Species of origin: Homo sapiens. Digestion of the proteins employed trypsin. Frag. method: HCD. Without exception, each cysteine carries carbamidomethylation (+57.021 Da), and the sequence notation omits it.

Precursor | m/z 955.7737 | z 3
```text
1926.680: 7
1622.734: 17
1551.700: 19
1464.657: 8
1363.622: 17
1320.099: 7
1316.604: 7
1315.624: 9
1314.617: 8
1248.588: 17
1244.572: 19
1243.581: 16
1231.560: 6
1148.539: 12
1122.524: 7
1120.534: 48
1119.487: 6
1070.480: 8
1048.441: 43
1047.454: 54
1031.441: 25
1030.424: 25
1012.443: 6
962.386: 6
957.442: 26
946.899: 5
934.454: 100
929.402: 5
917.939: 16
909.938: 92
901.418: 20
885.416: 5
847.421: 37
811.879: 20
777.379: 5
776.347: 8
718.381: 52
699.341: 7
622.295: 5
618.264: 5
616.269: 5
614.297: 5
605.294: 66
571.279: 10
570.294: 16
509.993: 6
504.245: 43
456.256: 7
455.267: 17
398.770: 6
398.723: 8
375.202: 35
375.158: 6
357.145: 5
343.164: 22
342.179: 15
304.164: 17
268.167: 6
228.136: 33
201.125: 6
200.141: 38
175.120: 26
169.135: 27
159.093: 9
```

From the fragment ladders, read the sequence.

The precursor sits at m/z 955.7737 with charge 3+, so the neutral mass is 2864.299 Da.

From the C-terminus, the y series, with water plus one proton (19.018) as its origin:
y1 175.120: +156.102 = R
y2 304.164: +129.044 = E
y3 375.202: +71.038 = A
y4 504.245: +129.043 = E
y5 605.294: +101.049 = T
y6 718.381: +113.087 = L/I
y7 847.421: +129.040 = E
y8 934.454: +87.033 = S
y9 1120.534: +186.080 = W
y10 1248.588: +128.054 = Q
y11 1363.622: +115.034 = D
y12 1464.657: +101.035 = T
y13 1551.700: +87.043 = S
y14 1622.734: +71.034 = A
Difference between MH+ and the last y ion: 1242.57 = a gap, left open

Take a proton (1.007) as the start and read the b series from the N-terminus:
b2 228.136: +227.129 = maybe A + R, or L/I + N, or Q + V; order not shown
b3 342.179: +114.043 = N
b4 455.267: +113.088 = L/I
b5 570.294: +115.027 = D
b? 1047.454: +477.160 = a gap, left open
b? 1243.581: +196.127 = maybe P + V; order not shown
b? 1314.617: +71.036 = A

So far the sequence reads <227.129>NLD<477.160><196.127>ASTDQWSELTEAER, with masses in place of the unread parts. L = Leu or Ile.

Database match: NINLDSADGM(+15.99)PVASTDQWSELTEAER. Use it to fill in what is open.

227.129 = NI (calculated 227.127)
477.160 = SADGM(+15.99) (calculated 477.153)
196.127 = PV (calculated 196.121)
Peptide mass: 2864.277 Da (calculated).

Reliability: 99%
What each peak is:
W immonium: 159.093
y1: 175.120
a2: 200.141
b2: 228.136
internal PVA: 268.167
y2: 304.164
b3: 342.179
internal NLD: 343.164
y3: 375.202
b4: 455.267
y4: 504.245
b5: 570.294
internal PVASTD: 571.279
y5: 605.294
y6: 718.381
y13 2+: 776.347
y14 2+: 811.879
y7: 847.421
y16-NH3 2+: 901.418
y16 2+: 909.938
y8: 934.454
b10-NH3: 1030.424
b10: 1047.454
y9: 1120.534
y10-NH3: 1231.560
b12: 1243.581
y10: 1248.588
b13: 1314.617
b13 13C: 1315.624
y11: 1363.622
y12: 1464.657
y13: 1551.700
y14: 1622.734